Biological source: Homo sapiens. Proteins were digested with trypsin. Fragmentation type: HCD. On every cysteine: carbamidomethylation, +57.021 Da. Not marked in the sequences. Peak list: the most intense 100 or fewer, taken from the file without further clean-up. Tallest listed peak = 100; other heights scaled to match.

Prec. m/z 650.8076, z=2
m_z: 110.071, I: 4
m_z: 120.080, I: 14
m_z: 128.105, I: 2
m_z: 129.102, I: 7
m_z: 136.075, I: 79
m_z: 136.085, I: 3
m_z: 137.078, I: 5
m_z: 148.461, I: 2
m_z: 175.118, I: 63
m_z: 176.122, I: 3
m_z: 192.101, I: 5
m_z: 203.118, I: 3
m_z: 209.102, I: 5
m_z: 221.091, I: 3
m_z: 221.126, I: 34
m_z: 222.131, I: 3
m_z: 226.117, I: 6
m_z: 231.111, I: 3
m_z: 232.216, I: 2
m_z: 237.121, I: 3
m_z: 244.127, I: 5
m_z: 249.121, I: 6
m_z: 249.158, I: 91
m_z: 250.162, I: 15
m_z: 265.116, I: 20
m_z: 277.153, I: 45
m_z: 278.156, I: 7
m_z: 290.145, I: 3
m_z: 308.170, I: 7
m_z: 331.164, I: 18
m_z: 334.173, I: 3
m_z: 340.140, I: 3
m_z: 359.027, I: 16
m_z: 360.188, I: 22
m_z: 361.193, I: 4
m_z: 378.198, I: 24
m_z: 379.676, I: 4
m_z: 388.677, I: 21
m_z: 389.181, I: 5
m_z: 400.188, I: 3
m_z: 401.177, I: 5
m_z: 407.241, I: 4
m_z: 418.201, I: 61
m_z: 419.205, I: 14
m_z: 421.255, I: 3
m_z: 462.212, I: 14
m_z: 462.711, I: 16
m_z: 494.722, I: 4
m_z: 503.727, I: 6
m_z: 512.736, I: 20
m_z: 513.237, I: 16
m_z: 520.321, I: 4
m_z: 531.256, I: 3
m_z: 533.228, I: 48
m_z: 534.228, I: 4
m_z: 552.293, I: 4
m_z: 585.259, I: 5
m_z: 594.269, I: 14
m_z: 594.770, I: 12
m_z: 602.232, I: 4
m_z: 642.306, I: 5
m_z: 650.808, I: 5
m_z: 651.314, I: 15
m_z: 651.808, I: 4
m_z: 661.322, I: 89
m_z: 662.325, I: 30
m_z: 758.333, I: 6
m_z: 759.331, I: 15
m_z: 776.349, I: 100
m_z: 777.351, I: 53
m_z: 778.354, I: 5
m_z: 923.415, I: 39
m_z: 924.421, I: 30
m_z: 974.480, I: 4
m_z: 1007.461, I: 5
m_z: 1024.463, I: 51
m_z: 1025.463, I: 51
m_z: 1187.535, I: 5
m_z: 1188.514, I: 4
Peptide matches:
- IYTFN[+0.9840]KDQDR (almost certain, 99%)
Mods: deamidation on N5
Elemental formula: C57H85N15O20
Calculated monoisotopic mass: 1299.6095 Da
Precursor mass error: -6.8 ppm
Organism: Homo sapiens
Observed mass: 1299.601 Da
Order taken from the database: none
Peak assignments: 175.118 -> y1 | 290.145 -> y2 | 418.201 -> y3 | 533.228 -> y4 | 661.322 -> y5 | 331.164 -> y5^2+ | 776.349 -> y6 | 388.677 -> y6^2+ | 923.415 -> y7 | 462.212 -> y7^2+ | 1024.463 -> y8 | 512.736 -> y8^2+ | 1187.535 -> y9 | 594.269 -> y9^2+ | 277.153 -> b2 | 378.198 -> b3 | 400.188 -> y3-18 | 401.177 -> y3-17 | 758.333 -> y6-18 | 379.676 -> y6-18^2+ | 503.727 -> y8-18^2+ | 585.259 -> y9-18^2+ | 360.188 -> b3-18 | 249.158 -> a2 | 650.808 -> prec^2+ | 221.126 -> internal TF-28 | 231.111 -> internal TF-18 | 237.121 -> internal YT-28 | 244.127 -> internal N[+0.9840]K | 249.121 -> internal TF | 265.116 -> internal YT | 120.080 -> imm(F) | 136.075 -> imm(Y) | 137.078 -> imm(Y) isotope | 176.122 -> y1 isotope | 222.131 -> internal TF-28 isotope | 250.162 -> a2 isotope | 278.156 -> b2 isotope | 361.193 -> b3-18 isotope | 389.181 -> y6^2+ isotope | 419.205 -> y3 isotope | 462.711 -> y7^2+ isotope | 513.237 -> y8^2+ isotope | 534.228 -> y4 isotope | 594.770 -> y9^2+ isotope | 662.325 -> y5 isotope | 777.351 -> y6 isotope | 778.354 -> y6 2nd isotope | 924.421 -> y7 isotope | 1025.463 -> y8 isotope